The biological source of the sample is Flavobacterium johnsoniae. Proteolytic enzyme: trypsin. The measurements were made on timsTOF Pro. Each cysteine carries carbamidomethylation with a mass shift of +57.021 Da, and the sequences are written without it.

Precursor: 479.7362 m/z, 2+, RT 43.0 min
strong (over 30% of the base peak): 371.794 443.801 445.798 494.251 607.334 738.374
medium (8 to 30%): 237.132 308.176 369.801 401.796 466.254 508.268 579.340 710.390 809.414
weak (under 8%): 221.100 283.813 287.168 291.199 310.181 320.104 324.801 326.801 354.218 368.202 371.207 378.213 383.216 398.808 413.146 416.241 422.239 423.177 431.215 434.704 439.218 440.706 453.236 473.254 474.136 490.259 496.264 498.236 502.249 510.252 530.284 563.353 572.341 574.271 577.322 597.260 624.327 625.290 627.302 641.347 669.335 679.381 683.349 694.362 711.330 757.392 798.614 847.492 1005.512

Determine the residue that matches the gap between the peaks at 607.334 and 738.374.
It works out to 131.040, which fits methionine (M) (residue mass 131.040).

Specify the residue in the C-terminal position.
Methionine (M).

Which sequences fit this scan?
VHAWIMAM, probability 0.95

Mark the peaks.
237.132 b2, 308.176 b3, 371.207 AWI internal, 466.254 a4, 494.251 b4, 502.249 AWIM internal, 508.268 HAWI internal, 579.340 a5, 607.334 b5, 738.374 b6, 809.414 b7